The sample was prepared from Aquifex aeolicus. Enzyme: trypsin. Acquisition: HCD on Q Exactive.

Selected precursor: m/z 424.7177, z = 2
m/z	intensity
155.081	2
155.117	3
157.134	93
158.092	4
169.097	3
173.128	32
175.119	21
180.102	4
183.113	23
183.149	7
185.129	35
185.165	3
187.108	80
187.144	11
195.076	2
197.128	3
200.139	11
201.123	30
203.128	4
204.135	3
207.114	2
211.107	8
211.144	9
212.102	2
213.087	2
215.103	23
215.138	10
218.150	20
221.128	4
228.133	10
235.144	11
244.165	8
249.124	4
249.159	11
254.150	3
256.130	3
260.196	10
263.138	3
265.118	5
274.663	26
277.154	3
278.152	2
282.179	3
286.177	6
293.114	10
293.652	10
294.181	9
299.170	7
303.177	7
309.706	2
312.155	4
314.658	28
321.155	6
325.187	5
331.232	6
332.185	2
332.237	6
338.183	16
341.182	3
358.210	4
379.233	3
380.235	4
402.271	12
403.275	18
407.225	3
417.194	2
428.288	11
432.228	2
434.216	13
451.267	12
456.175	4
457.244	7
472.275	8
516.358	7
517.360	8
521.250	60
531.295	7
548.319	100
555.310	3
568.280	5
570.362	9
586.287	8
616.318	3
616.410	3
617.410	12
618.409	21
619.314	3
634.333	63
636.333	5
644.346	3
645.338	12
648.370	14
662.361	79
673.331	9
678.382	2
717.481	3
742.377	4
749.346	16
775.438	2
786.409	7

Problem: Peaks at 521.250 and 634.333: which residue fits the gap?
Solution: The residue matching the gap of 113.083 is leucine or isoleucine (L/I), residue mass 113.084.

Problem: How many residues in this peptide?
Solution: It contains 8 residues.

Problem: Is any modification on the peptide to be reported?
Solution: No modifications to list.

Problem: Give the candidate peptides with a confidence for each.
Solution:
* DVLSMGAR, 0.99

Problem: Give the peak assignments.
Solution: 158.092 y1-NH3+, 175.119 y1+, 187.108 a2+, 215.103 b2+, 303.177 y3+, 417.194 y4-NH3+, 434.216 y4+, 521.250 y5+, 616.318 y6-H2O+, 634.333 y6+